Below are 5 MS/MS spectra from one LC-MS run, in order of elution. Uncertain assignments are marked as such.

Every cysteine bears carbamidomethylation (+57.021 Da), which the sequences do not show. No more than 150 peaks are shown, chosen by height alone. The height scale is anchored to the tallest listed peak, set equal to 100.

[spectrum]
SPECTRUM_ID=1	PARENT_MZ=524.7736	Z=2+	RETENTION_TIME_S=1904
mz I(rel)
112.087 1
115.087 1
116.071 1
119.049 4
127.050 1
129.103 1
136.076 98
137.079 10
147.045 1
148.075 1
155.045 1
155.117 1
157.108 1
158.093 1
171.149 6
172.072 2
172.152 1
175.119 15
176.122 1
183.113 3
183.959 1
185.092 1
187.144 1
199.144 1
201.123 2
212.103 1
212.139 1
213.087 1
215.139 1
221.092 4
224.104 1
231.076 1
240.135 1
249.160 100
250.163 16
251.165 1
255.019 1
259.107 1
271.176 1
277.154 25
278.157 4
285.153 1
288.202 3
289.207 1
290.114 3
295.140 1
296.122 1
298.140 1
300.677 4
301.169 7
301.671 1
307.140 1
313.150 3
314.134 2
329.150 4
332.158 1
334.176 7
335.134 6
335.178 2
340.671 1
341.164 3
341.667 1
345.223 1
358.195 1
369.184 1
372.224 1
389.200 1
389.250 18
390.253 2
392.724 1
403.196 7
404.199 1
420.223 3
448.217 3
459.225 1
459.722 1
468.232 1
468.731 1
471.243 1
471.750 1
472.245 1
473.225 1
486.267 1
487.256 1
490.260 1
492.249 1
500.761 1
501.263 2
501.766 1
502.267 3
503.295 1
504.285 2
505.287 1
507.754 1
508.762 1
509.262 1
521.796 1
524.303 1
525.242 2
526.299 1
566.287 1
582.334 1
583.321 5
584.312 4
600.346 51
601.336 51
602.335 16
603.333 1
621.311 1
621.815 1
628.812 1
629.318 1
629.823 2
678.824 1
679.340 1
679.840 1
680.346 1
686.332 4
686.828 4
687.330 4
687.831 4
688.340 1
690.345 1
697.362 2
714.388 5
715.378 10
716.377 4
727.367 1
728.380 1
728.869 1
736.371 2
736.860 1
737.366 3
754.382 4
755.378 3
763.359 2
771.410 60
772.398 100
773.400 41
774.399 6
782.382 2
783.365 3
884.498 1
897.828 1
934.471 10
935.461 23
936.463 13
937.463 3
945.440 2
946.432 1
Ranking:
1) LYGN(deam)PNTLR 65%
2) LYGNPN(deam)TLR 30%
Protein: Tubulin-specific chaperone C (TBCC, Q15814)
Matched peaks (top candidate):
112.09: immonium R-NH3
136.08: immonium Y
137.08: immonium Y 13C
157.11: y1-H2O
158.09: y1-NH3
175.12: y1
176.12: y1 13C
185.09: internal N(deam)P-CO
187.14: internal TL-CO
212.10: internal PN
213.09: internal N(deam)P
215.14: internal TL
221.09: internal YG
249.16: a2
250.16: a2 13C
251.17: a2 13C2
271.18: y2-NH3
277.15: b2
278.16: b2 13C
288.20: y2
289.21: y2 13C
295.14: internal PNT-H2O
300.68: y5(2+)
313.15: internal PNT
334.18: b3
335.18: b3 13C
358.20: y6(2+)
372.22: y3-NH3
389.25: y3
390.25: y3 13C
459.23: y8-H2O(2+)
459.72: y8-NH3(2+)
468.23: y8(2+)
468.73: y8(2+) 13C
486.27: y4-NH3
503.30: y4
582.33: y5-H2O
583.32: y5-NH3
600.35: y5
697.36: y6-H2O
715.38: y6
716.38: y6 13C
754.38: y7-H2O
755.38: y7-H2O 13C
772.40: y7
773.40: y7 13C
774.40: y7 13C2
935.46: y8
936.46: y8 13C
937.46: y8 13C2

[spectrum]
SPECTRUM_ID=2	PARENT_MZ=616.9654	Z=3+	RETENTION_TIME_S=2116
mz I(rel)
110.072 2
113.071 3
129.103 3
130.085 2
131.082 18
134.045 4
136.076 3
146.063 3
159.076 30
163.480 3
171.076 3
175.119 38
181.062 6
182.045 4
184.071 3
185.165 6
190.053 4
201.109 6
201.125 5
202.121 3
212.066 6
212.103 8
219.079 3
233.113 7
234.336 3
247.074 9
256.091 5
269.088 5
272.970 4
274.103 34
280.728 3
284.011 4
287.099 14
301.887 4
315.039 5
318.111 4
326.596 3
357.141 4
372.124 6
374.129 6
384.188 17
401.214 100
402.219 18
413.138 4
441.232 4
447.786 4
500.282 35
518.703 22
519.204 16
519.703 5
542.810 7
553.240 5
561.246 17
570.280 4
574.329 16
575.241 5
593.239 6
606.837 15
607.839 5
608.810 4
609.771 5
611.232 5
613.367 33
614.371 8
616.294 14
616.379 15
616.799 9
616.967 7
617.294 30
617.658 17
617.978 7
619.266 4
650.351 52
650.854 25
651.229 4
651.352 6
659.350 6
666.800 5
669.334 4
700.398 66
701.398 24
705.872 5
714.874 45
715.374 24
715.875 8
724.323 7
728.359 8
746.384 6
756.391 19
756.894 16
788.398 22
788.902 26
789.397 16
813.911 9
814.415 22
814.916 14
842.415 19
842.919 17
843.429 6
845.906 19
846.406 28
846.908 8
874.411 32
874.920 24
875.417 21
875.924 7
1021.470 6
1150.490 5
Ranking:
1) TGDM(ox)ESQRDLSLVPER 99%
Precursor mass error: +3.3 ppm; Protein: Tubulin-specific chaperone C (TBCC, Q15814)
Matched peaks:
131.08: a2
159.08: b2
175.12: y1
201.11: y3(2+)
201.13: internal LS
256.09: b3-H2O
274.10: b3
357.14: b4-CH4SO
384.19: y3-NH3
401.21: y3
402.22: y3 13C
500.28: y4
518.70: b9(2+)
519.20: b9(2+) 13C
519.70: b9(2+) 13C2
542.81: y9(2+)
575.24: b10(2+)
606.84: y10(2+)
613.37: y5
614.37: y5 13C
616.97: prec(3+)
650.35: y11(2+)
650.85: y11(2+) 13C
651.35: y11(2+) 13C2
700.40: y6
701.40: y6 13C
705.87: y12-H2O(2+)
714.87: y12(2+)
715.37: y12(2+) 13C
715.88: y12(2+) 13C2
756.39: y13-CH4SO(2+)
756.89: y13-CH4SO(2+) 13C
788.40: y13(2+)
788.90: y13(2+) 13C
789.40: y13(2+) 13C2
813.91: y14-CH4SO(2+)
842.42: y15-CH4SO(2+)
842.92: y15-CH4SO(2+) 13C
845.91: y14(2+)
846.41: y14(2+) 13C
846.91: y14(2+) 13C2
874.41: y15(2+)
874.92: y15(2+) 13C
875.42: y15(2+) 13C2
875.92: y15(2+) 13C3

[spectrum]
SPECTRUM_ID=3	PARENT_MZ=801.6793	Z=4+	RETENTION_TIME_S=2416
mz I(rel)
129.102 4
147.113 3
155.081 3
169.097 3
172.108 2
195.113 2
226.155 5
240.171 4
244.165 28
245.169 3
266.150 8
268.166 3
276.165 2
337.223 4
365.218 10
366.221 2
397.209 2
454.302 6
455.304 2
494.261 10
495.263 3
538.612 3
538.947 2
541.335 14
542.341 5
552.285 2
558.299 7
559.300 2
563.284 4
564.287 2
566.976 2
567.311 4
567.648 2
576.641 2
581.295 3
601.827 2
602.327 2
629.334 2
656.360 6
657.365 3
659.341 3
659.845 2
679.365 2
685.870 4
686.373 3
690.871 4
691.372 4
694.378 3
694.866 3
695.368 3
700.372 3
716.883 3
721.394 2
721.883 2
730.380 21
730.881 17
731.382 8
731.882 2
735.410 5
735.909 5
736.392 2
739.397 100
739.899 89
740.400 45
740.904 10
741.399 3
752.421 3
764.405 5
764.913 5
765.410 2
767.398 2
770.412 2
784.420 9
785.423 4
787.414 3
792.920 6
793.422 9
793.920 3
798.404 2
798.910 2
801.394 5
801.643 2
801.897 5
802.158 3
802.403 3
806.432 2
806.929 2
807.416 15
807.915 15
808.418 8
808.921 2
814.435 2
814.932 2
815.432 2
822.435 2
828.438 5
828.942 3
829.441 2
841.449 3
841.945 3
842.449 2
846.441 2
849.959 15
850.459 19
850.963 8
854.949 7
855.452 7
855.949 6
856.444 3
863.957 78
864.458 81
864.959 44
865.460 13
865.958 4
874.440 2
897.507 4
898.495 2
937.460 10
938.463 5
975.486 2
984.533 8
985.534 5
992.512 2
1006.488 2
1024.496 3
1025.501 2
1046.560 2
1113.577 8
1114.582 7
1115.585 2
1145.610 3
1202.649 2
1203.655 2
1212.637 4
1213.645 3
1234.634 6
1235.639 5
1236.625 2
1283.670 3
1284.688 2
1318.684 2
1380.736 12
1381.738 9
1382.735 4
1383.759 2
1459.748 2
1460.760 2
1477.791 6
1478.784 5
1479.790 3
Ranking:
1) TRGKDAASSTKVDAAPGIPPAVESIQDSPLPK 99%
Precursor mass error: +1.5 ppm; Protein: Tubulin-specific chaperone C (TBCC, Q15814)
Matched peaks:
129.10: y1-H2O
147.11: y1
155.08: internal PG
169.10: internal AP
195.11: internal PP
226.16: y2-H2O
244.17: y2
245.17: y2 13C
266.15: internal PPA
268.17: internal PGI
365.22: internal PGIP
366.22: internal PGIP 13C
397.21: internal PAVE
454.30: y4
455.30: y4 13C
494.26: internal PPAVE
495.26: internal PPAVE 13C
538.61: b17(3+)
538.95: b17(3+) 13C
541.34: y5
542.34: y5 13C
558.30: b5
559.30: b5 13C
581.30: internal PPAVES
601.83: b12(2+)
602.33: b12(2+) 13C
629.33: b6
656.36: y6
657.37: y6 13C
659.34: b13(2+)
659.85: b13(2+) 13C
690.87: y13(2+)
691.37: y13(2+) 13C
694.87: b14(2+)
695.37: b14(2+) 13C
700.37: b7
730.38: b15(2+)
730.88: b15(2+) 13C
731.38: b15(2+) 13C2
731.88: b15(2+) 13C3
739.40: y14(2+)
739.90: y14(2+) 13C
740.40: y14(2+) 13C2
740.90: y14(2+) 13C3
767.40: y7-NH3
784.42: y7
785.42: y7 13C
798.40: b17-H2O(2+)
798.91: b17-H2O(2+) 13C
806.43: y24(3+)
807.42: b17(2+)
807.92: b17(2+) 13C
808.42: b17(2+) 13C2
808.92: b17(2+) 13C3
846.44: a9
854.95: b18-H2O(2+)
855.45: b18-H2O(2+) 13C
855.95: b18-H2O(2+) 13C2
856.44: b18-H2O(2+) 13C3
863.96: b18(2+)
864.46: b18(2+) 13C
864.96: b18(2+) 13C2
865.46: b18(2+) 13C3
874.44: b9
897.51: y8
975.49: b10
984.53: y9
985.53: y9 13C
1113.58: y10
1114.58: y10 13C
1115.59: y10 13C2
1202.65: b12
1203.66: b12 13C
1212.64: y11
1213.65: y11 13C
1380.74: y13
1381.74: y13 13C
1382.74: y13 13C2
1459.75: b15
1460.76: b15 13C
1477.79: y14
1478.78: y14 13C
1479.79: y14 13C2

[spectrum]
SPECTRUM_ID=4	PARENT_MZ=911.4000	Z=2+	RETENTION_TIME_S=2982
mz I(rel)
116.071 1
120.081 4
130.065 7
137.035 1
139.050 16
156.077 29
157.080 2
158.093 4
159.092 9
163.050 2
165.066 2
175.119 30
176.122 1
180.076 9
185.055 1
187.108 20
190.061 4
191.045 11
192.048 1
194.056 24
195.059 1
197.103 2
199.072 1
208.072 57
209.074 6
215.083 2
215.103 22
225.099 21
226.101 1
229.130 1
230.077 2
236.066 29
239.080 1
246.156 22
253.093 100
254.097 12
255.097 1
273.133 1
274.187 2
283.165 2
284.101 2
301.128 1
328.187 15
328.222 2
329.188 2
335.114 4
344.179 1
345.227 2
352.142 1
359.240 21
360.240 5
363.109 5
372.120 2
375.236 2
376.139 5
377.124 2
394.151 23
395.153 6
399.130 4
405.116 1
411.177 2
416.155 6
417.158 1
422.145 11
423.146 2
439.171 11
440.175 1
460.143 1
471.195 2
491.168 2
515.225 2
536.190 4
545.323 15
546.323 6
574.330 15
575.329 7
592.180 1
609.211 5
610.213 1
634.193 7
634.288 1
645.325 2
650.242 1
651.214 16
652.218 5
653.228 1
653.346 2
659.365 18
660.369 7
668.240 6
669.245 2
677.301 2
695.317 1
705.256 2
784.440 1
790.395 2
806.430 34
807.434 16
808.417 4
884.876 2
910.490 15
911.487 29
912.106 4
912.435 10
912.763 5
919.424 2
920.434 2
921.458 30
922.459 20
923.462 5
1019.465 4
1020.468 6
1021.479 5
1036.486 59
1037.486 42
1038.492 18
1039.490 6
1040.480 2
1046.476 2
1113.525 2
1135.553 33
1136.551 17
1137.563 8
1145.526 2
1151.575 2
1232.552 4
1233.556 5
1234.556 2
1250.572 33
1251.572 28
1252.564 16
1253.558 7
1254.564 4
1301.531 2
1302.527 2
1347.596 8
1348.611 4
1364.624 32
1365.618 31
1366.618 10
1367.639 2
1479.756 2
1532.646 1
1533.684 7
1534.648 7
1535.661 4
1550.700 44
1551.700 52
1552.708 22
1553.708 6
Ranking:
1) (carb)-NNWNDVDDFNWLAR 99%
Precursor mass error: -0.7 ppm; Protein: Tubulin-specific chaperone C (TBCC, Q15814)
Matched peaks:
120.08: immonium F
158.09: y1-NH3
159.09: immonium W
175.12: y1
176.12: y1 13C
229.13: y2-NH3
246.16: y2
359.24: y3
360.24: y3 13C
416.16: internal WND
417.16: internal WND 13C
515.23: internal WNDV
545.32: y4
546.32: y4 13C
659.37: y5
660.37: y5 13C
806.43: y6
807.43: y6 13C
921.46: y7
922.46: y7 13C
923.46: y7 13C2
1019.47: y8-NH3
1036.49: y8
1037.49: y8 13C
1038.49: y8 13C2
1039.49: y8 13C3
1135.55: y9
1136.55: y9 13C
1137.56: y9 13C2
1233.56: y10-NH3
1234.56: y10-NH3 13C
1250.57: y10
1251.57: y10 13C
1252.56: y10 13C2
1253.56: y10 13C3
1347.60: y11-NH3
1348.61: y11-NH3 13C
1364.62: y11
1365.62: y11 13C
1366.62: y11 13C2
1533.68: y12-NH3
1550.70: y12
1551.70: y12 13C
1552.71: y12 13C2
1553.71: y12 13C3

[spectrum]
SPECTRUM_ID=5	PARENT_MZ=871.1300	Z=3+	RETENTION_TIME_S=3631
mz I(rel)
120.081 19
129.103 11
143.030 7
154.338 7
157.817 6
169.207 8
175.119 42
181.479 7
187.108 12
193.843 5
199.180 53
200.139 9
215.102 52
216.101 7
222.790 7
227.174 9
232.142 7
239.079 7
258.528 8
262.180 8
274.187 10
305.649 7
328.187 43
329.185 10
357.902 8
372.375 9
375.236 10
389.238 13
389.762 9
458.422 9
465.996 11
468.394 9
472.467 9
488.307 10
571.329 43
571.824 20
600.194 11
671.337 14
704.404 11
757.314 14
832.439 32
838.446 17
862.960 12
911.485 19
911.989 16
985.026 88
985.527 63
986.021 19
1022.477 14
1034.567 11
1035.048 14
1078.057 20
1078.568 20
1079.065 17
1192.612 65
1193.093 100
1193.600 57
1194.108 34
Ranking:
1) LINDSVFFLAAYDLRQGQEALAR via the M+1 peak 90%
Protein: Tubulin-specific chaperone C (TBCC, Q15814)
Matched peaks:
120.08: immonium F
175.12: y1
199.18: a2
227.17: b2
571.33: y10(2+)
911.49: y16(2+)
911.99: y16(2+) 13C
985.03: y17(2+)
985.53: y17(2+) 13C
986.02: y17(2+) 13C2
1034.57: y18(2+)
1078.06: y19(2+)
1192.61: y21(2+)

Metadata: The sample was prepared from Homo sapiens. Enzymatic digestion was performed using trypsin. Fragmentation type: HCD.